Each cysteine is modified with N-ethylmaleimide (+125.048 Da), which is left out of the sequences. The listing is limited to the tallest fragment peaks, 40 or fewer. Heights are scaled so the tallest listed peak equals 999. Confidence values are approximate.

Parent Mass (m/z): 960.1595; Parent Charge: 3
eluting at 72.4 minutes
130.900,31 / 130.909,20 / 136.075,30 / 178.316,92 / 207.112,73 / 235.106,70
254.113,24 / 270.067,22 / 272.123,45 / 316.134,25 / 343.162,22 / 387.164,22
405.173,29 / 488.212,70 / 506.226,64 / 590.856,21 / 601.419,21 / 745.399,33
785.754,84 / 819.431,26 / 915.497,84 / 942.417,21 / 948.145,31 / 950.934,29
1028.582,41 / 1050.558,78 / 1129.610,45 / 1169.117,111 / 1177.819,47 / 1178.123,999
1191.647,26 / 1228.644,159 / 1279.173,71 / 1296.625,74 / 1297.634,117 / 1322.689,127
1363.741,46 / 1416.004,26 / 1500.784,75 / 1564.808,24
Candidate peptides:
1) AYSTTPSASGLQTLHTAYIGLGTNLGQR, 90%
Mods: none
Elemental formula: C125H200N36O42
Intensity explained: 71%
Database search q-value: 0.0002
Precursor neutral mass: 2877.457 Da
Order not fixed by the main ion series: A1-Y2, S7-A8, S9-L14, T16-A17, G20-L21, G22-R28
Ions assigned:
745.399 y7
915.497 y9
1028.582 y10
1191.647 y11
1363.741 y13
1500.784 y14
1050.558 y20(2+)
1129.610 y22(2+)
1178.123 y23(2+)
1228.644 y24(2+)
1279.173 y25(2+)
1322.689 y26(2+)
235.106 b2
1169.117 y23-H2O(2+)
405.173 b4-H2O
506.226 b5-H2O
207.112 a2
343.162 int PSAS
136.075 immonium Y

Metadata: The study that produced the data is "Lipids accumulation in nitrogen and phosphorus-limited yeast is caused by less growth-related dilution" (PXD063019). The study covers Yarrowia lipolytica and Rhodotorula toruloides. The peptides come from proteins digested with trypsin. The fragments were produced by HCD.